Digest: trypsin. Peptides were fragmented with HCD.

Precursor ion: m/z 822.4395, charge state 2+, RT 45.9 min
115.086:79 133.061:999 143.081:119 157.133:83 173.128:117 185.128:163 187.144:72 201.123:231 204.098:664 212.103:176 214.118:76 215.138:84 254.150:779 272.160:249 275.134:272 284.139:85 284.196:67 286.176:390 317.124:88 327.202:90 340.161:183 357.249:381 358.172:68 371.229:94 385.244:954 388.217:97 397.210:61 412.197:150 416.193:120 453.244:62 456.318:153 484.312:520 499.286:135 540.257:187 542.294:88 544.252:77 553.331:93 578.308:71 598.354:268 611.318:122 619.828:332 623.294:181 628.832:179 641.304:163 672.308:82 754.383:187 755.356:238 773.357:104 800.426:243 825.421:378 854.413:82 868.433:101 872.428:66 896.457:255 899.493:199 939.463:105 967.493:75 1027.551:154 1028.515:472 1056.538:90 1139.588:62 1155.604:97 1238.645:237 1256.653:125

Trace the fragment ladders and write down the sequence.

For precursor m/z 822.4395 and charge 2+: neutral mass 1642.864 Da.

Series: y; read from: C-terminus; start: water plus a proton (19.018):
y1 133.061: +114.043 = N
y2 204.098: +71.037 = A
y3 275.134: +71.036 = A
y4 388.217: +113.083 = L/I
Gap from the last y ion to MH+: 1255.65 = an unassigned stretch

b ions in order from the N-terminus, measured from a proton (1.007):
b2 201.123: +200.116 = tentatively L/I + S, or T + V, order unknown
b3 272.160: +71.037 = A
b4 385.244: +113.084 = L/I
b5 484.312: +99.068 = V
b6 598.354: +114.042 = N
b? 800.426: +202.072 = tentatively A + M, or D + S, order unknown
b? 899.493: +99.067 = V
b? 1027.551: +128.058 = Q
b? 1155.604: +128.053 = Q
b? 1256.653: +101.049 = T

Partial sequence: <gap 200.116>ALVN<gap 202.072>VQQTLAAN. Read L as L or I.

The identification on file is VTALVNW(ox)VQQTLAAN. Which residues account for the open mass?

- VT: calculated 200.116, observed 200.116
- W(ox): calculated 202.074, observed 202.072
Its calculated mass is 1642.868 Da, and the precursor gives 1642.864.

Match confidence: 0.90
Ion assignments:
- 115.086: internal AA-CO
- 133.061: y1
- 143.081: internal AA
- 157.133: internal AL-CO
- 173.128: a2
- 185.128: internal AL
- 187.144: internal TL-CO
- 201.123: b2
- 204.098: y2
- 214.118: internal VN
- 215.138: internal TL
- 254.150: b3-H2O
- 272.160: b3
- 275.134: y3
- 284.196: internal ALV
- 286.176: internal TAL
- 317.124: internal NW(ox)
- 327.202: internal LVN
- 340.161: internal QQT-H2O
- 357.249: a4
- 358.172: internal QQT
- 385.244: b4
- 388.217: y4
- 416.193: internal VNW(ox)
- 456.318: a5
- 484.312: b5
- 544.252: internal NW(ox)VQ
- 598.354: b6
- 800.426: b7
- 899.493: b8
- 1027.551: b9
- 1028.515: y9-H2O
- 1155.604: b10
- 1238.645: b11-H2O
- 1256.653: b11